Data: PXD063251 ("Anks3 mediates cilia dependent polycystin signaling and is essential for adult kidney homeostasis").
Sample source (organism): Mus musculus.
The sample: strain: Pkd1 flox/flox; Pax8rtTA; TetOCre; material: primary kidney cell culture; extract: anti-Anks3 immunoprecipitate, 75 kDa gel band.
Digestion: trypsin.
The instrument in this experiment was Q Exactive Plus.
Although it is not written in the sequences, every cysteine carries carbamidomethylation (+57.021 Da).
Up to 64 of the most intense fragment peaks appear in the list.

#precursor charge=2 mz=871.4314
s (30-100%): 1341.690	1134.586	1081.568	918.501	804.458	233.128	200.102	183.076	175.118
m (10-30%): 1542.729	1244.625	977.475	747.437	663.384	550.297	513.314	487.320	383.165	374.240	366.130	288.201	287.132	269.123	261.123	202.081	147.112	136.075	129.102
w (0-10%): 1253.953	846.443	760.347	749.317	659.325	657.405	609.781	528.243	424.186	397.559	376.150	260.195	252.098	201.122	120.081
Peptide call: AQSNPYYNGPYLNLK - high
Precursor mass error: +0.6 ppm
Explained intensity: 69%
Bond coverage: 12 of 14
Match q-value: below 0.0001
Source protein: LIM domain only 7 (Lmo7, A0AAQ4VMW3)
Residues: 128-142
Measured neutral mass: 1740.848 Da
Fragment assignments: y1 at 147.11, y2 at 260.20, y3 at 374.24, y4 at 487.32, y6 at 747.44, y7 at 804.46, y8 at 918.50, y9 at 1081.57, y10 at 1244.63, y11 at 1341.69, y13 at 1542.73, b2 at 200.10, b3 at 287.13, y1-18 at 129.10, b2-17 at 183.08, b3-18 at 269.12, b4-18 at 383.17, SN internal at 202.08, PY-28 internal at 233.13, PY internal at 261.12, PYY internal at 424.19, imm Y at 136.08